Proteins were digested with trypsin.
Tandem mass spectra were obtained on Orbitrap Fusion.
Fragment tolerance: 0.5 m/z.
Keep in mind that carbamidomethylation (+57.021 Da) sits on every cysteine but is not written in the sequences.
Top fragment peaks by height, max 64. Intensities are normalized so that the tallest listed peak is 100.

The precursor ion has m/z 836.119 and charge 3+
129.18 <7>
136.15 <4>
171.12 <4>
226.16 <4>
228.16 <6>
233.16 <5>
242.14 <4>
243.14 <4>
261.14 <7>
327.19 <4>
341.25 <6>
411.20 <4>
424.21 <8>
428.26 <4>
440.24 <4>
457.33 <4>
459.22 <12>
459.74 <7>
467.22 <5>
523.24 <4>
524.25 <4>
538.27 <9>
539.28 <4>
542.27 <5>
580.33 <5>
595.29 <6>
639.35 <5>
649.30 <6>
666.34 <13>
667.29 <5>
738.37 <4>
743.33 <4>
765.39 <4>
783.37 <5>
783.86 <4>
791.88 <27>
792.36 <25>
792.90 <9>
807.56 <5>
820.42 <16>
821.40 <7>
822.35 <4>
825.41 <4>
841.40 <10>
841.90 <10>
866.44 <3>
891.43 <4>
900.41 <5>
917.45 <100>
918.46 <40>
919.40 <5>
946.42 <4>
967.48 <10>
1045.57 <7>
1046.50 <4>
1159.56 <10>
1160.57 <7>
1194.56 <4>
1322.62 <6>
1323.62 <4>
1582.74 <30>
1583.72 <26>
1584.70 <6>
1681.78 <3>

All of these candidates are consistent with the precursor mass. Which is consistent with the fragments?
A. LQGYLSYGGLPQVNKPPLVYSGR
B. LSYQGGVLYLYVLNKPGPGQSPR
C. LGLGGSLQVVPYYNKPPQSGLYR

Result: C, LGLGGSLQVVPYYNKPPQSGLYR. Counting the matched b and y ions gives 5 for A, 2 for B and 20 for C.

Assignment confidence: 98%
Peaks accounted for:
* 136.15 = Imm-Y
* 171.12 = b2
* 226.16 = y3 2+
* 341.25 = b4
* 459.22 = y8 2+
* 467.22 = b6-H2O
* 523.24 = y9 2+
* 595.29 = y5
* 743.33 = y12 2+
* 791.88 = y13 2+
* 820.42 = y7
* 821.40 = y7 13C
* 825.41 = b9
* 841.40 = y14 2+
* 891.43 = y15 2+
* 900.41 = y8-NH3
* 917.45 = y8
* 918.46 = y8 13C
* 1045.57 = y9
* 1046.50 = y9 13C
* 1159.56 = y10
* 1160.57 = y10 13C
* 1322.62 = y11
* 1323.62 = y11 13C
* 1582.74 = y13
* 1583.72 = y13 13C
* 1681.78 = y14